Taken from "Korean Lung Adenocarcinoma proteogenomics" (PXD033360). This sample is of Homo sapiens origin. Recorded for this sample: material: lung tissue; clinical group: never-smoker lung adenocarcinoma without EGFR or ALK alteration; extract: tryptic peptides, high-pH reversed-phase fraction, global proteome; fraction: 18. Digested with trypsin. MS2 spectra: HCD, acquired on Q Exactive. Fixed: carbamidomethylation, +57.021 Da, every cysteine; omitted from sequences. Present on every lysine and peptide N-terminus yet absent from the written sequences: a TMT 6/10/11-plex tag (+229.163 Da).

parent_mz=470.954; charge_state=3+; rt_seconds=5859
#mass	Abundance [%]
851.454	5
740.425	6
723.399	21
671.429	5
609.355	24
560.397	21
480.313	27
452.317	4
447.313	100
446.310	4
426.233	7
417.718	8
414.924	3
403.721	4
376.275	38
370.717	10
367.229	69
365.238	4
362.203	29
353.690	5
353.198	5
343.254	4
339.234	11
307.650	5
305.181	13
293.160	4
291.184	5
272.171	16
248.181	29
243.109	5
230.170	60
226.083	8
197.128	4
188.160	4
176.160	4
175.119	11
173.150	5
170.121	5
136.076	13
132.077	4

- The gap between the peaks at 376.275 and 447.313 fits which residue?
  The spacing of 71.038 matches alanine (A), whose residue mass is 71.037.

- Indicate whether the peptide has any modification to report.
  Nope.

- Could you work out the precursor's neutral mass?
  1409.840 Da, where the mass equals 3 times (m/z − 1.00728).

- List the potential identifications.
  HLENQIAK
ID confidence: almost certain

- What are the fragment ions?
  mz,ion
376.275,y1
447.313,y2
560.397,y3
367.229,b1
480.313,b2
609.355,b3
305.181,b3++
723.399,b4
362.203,b4++
851.454,b5
426.233,b5++
671.429,y4-NH3
353.198,b4-H2O++
353.690,b4-NH3++
417.718,b5-NH3++
339.234,a1
452.317,a2
243.109,NQ internal
230.170,whole tag